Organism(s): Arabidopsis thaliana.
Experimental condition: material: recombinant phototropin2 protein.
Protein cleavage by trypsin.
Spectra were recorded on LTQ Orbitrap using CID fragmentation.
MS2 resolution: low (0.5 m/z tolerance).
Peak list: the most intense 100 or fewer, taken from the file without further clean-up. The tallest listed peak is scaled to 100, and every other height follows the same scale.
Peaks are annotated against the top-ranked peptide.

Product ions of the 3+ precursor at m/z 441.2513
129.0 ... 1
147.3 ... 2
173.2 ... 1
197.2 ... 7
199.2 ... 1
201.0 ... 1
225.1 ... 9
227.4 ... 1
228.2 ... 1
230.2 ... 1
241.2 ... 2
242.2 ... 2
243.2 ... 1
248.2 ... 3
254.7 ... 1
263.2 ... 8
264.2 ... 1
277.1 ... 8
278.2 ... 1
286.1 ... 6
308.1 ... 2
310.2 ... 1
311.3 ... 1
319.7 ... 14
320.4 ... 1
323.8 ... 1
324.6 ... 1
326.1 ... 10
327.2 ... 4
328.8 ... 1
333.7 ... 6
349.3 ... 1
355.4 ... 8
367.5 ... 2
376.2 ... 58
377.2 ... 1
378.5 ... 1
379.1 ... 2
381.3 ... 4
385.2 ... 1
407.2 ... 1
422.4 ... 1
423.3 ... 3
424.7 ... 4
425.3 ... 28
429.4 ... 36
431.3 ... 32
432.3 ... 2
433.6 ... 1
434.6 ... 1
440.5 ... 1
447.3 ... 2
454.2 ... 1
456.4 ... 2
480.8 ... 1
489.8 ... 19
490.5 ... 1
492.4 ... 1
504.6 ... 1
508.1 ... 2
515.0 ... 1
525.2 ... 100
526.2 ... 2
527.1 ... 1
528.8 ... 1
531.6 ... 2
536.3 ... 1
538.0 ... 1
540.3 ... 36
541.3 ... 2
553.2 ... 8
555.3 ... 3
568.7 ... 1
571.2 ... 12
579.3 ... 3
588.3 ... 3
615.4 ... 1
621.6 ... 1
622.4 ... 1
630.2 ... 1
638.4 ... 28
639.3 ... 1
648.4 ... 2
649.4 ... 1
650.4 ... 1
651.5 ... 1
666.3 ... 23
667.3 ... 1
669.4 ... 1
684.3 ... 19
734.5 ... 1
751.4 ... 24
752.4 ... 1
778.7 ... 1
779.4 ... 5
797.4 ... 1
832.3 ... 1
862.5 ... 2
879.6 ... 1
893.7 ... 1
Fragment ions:
b2-H2O 225.1
y2 248.2
y4++ 263.2
b5-H2O++ 277.1
b5++ 286.1
y5++ 319.7
b3-H2O 326.1
b6-H2O++ 333.7
y6++ 376.2
b4-H2O 425.3
y7-H2O++ 431.3
y8++ 489.8
y4 525.2
y4 isotope 526.2
y9++ 540.3
b5-H2O 553.2
b5 571.2
b10-H2O++ 579.3
y5 638.4
y5 isotope 639.3
b6-H2O 666.3
b6-H2O isotope 667.3
b6 684.3
y6 751.4
y6 isotope 752.4
b7-H2O 779.4
Plausible peptides:
1) EITVQLINYTK	99%
PTMs: none | Chemical formula: C60H100N14O19 | Mass error: +2.4 ppm | Intensity explained: 78% | Bonds covered: 6 of 10 | Measured neutral mass: 1320.732 Da | Order not fixed by the main ion series: E1-I2, V4-Q5, N8-Y9, T10-K11